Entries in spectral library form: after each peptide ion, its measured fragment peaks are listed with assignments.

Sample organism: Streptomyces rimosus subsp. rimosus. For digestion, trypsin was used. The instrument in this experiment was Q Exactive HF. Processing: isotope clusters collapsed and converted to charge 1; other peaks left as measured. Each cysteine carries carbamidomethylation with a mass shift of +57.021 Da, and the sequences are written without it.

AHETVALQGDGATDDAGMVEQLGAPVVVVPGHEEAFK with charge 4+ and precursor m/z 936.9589
258.108/52 internal EQ
274.188/74
286.139/27
296.196/106 internal PVV
301.112/31 internal QGD
302.098/41 internal DDA
313.150/33
314.135/102
325.188/44 internal GAPV
338.146/29 b3
343.162/47
353.182/36
357.178/59 internal VEQ
395.266/93 internal PVVV
410.203/48
421.185/29 b4-H2O
424.256/55
439.192/30 b4
456.248/33
470.256/31
494.333/55 internal PVVVV
499.305/159
520.252/72 b5-H2O
523.326/51
536.752/31
538.263/84 b5
550.229/25 internal PGHEE
597.215/47
598.320/26
609.301/177 b6
615.224/83
621.258/31
622.393/30
623.307/25 y5
660.336/35
685.367/32
689.421/39
722.386/163 b7
741.322/28 b15^2+
756.411/26
758.368/74
805.362/60 b17^2+
817.378/33 y7
827.442/44
830.439/161
850.443/130 b8
870.424/27
889.539/89
896.427/44 y8-H2O
914.438/999 y8
943.522/27
956.479/94
1000.546/101
1001.473/47
1013.508/280 y9
1022.489/74 b10
1069.569/71
1071.586/52
1072.490/169
1079.514/43 b11
1089.656/48
1112.576/232 y10
1114.594/41
1150.553/91 b12
1171.561/106
1172.601/72
1197.627/56
1211.646/188 y11
1254.648/161
1257.746/27
1258.749/513
1297.608/168
1310.711/30 y12
1315.616/58
1330.706/59
1359.793/67
1365.711/81
1366.678/39 b28^2+
1383.726/742
1407.766/746 y13
1410.694/142 y28-H2O^2+
1417.709/147
1428.708/44
1445.744/33
1478.786/35 y14
1481.649/32 b15
1535.829/186 y15
1553.881/81
1558.773/28
1571.886/270
1591.698/94 b17-H2O
1609.715/68 b17
1722.745/28 b18-H2O
1740.758/63 b18
1758.942/35 y17-H2O
1809.906/30
1855.946/124
1873.944/587
1906.009/37 y18
2192.099/31
Chance of being right: 0.99

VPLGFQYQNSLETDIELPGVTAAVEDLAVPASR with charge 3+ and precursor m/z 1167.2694
243.134/49 internal LE
254.150/71 internal PGV
268.166/19 internal PLG
328.113/24 internal ETD-H2O
328.186/20
330.164/31 internal SLE
337.187/50
346.124/29 internal ETD
355.198/39 internal PGVT
358.158/40
408.227/28
413.212/49 y4-NH3
426.239/29 internal PGVTA
430.242/782 y4
441.200/19
459.209/49 internal LETD
469.275/21
497.274/80 internal PGVTAA
529.312/155 y5
539.282/20
543.299/25
556.350/29
596.344/45
600.350/88 y6
625.321/18
639.386/31
642.363/63 b6
706.356/45 internal PLGFQY
713.434/107 y7
725.384/45
734.348/21
739.390/49
768.429/85
771.391/22
787.880/37
788.374/44
805.427/57 b7
828.462/88 y8
834.417/42
840.410/95
895.492/45
925.497/36
933.484/109 b8
939.493/18 y9-H2O
948.447/18
953.496/41
957.501/167 y9
965.489/21
1024.534/51
1036.513/32
1047.527/75 b9
1056.572/149 y10
1091.552/33
1109.585/43
1116.551/132 b10-H2O
1123.607/20
1127.609/185 y11
1130.578/31
1134.559/200 b10
1148.573/36
1155.636/48
1162.587/59
1198.646/110 y12
1202.632/21
1223.655/32
1229.642/47 b11-H2O
1230.630/72 b11-NH3
1247.645/202 b11
1261.653/28
1262.672/23
1268.645/21
1277.639/46
1299.693/278 y13
1358.668/43 b12-H2O
1360.681/27
1376.684/248 b12
1385.727/20
1398.759/25 y14
1399.750/35 y14 13C
1455.783/65 y15
1459.723/58 b13-H2O
1477.726/35 b13
1501.763/39
1534.805/29
1552.835/999 y16
1557.736/21
1576.760/35
1592.762/264 b14
1665.924/23 y17
1666.914/27 y17 13C
1705.853/80 b15
1794.942/43
1816.858/26
1816.879/34 b16-H2O
1834.888/148 b16
1930.972/21
1931.948/23
1947.977/187 b17
2333.211/107
2710.377/51
Chance of being right: 0.95

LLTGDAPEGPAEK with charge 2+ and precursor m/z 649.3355
101.072/54
106.045/21
110.072/126
115.087/32
120.081/21
129.103/173 y1-H2O
130.050/32
130.086/38 y1-NH3
131.082/34 internal TG-CO
136.076/101
143.118/26
147.076/47
147.113/125 y1
150.055/21
155.082/23 internal GP
158.093/39
159.077/89 internal TG
169.098/30 internal AP
171.113/45
173.129/23
175.087/19
175.120/147
178.051/47
183.077/25
183.149/26
187.072/24 internal DA
187.144/85 internal LT-CO
191.093/55
193.097/26
197.129/26 internal LT-H2O
199.181/999 a2
200.103/47
215.140/68 internal LT
225.123/25
226.118/30 internal GPA
227.103/35 internal PE
227.176/379 b2
240.135/25
242.186/27
246.156/37
254.148/37
256.092/32 internal TGD-H2O
258.145/41 y2-H2O
274.104/225 internal TGD
274.188/44
276.156/41 y2
284.198/47
317.146/29
322.188/198
328.224/46 b3
345.141/75 internal TGDA
355.161/38 internal APEG
356.237/24
365.218/35
367.234/22 b4-H2O
369.178/27
413.211/20
430.234/24
440.214/21
444.246/190 y4
452.221/29
458.222/26
482.262/22 b5-H2O
483.257/24 y5-H2O
501.269/284 y5
501.725/20
502.221/170
508.276/49
535.264/27
553.282/29
581.260/79 internal PEGPAE
597.785/27
612.294/23 y6-H2O
621.293/26
621.385/21
630.321/140
634.331/45
640.326/46 prec-H2O^2+
652.339/31
709.354/53 y7-H2O
727.363/978 y7
745.361/37
762.353/21
798.399/397 y8
833.389/23
837.420/19
854.409/51
905.388/34
911.427/26
913.429/162 y9
970.449/355 y10
1002.439/113
1053.485/21 y11-H2O
1071.497/781 y11
1081.470/38
1082.490/25
1098.520/19
1166.569/58 y12-H2O
1184.574/22 y12
1296.696/684
Chance of being right: 0.99

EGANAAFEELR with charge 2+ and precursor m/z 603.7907
84.045/110 E-H2O immonium
84.082/103
86.097/546 L/I immonium
87.056/69 N immonium
101.072/80 internal GA-CO
102.056/149 a1
110.072/249
112.087/74 R-NH3 immonium
113.072/28
115.087/49
116.071/28
119.082/55
120.081/182 F immonium
129.066/38 internal GA
129.103/199
130.087/39
136.076/114
141.066/95
143.118/137
147.113/128
155.082/54
157.134/91
158.093/179 y1-NH3
159.077/83 a2
169.061/156 b2-H2O
169.098/31
171.113/84
173.129/31
175.119/677 y1
185.092/30
185.129/56
186.088/234 internal AN
187.072/228 b2
187.145/33
191.092/52
191.119/49 internal AF-CO
195.076/59
197.129/38
199.071/38
199.108/43
201.124/50
212.104/170
213.088/38
219.113/65 internal AF
226.118/60
227.104/49
230.114/98 a3
238.119/31
240.098/109 b3-H2O
243.109/50 internal GAN
245.077/59
245.130/30
246.156/47
246.182/67
257.126/70 internal ANA
258.109/79 b3
288.204/357 y2
309.120/161
326.145/74
327.129/108
340.161/42
343.160/51
354.142/189 b4-H2O
355.124/96 b4-NH3
358.161/132
380.156/133
398.167/75
402.215/240
406.167/80
408.154/45
417.247/187 y3
419.240/53
425.179/398 b5-H2O
426.167/100 b5-NH3
451.194/133
479.193/36
490.250/47
496.217/29 b6-H2O
528.283/31 y4-H2O
545.307/49
546.291/313 y4
585.332/80
586.321/78
587.290/32
660.343/98
693.358/976 y5
747.385/33
764.395/999 y6
835.433/461 y7
845.420/60
921.446/74
932.446/36 y8-NH3
949.476/297 y8
960.456/36
976.499/45
977.490/30
1020.506/74 y9
1036.473/100
1077.542/49 y10
1108.521/30
Chance of being right: 0.99

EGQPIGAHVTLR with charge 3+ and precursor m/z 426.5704
101.071/416 Q immonium
106.046/222
110.072/607 H immonium
120.081/183
123.051/135
129.066/247 internal GA
129.102/352
135.126/142
165.566/130
169.060/560 b2-H2O
169.134/171
175.119/532 y1
181.100/211
183.150/999 internal PI-CO
186.088/496 internal GQ
191.079/626
191.098/248
197.131/175
211.145/188 internal PI
297.119/188 b3-H2O
313.192/555 y5^2+
377.224/951 y7^2+
482.291/161 y9^2+
482.799/240
488.321/464 y4
753.445/979 y7
754.436/189
866.509/284
866.525/603 y8
1068.536/194
Chance of being right: 0.99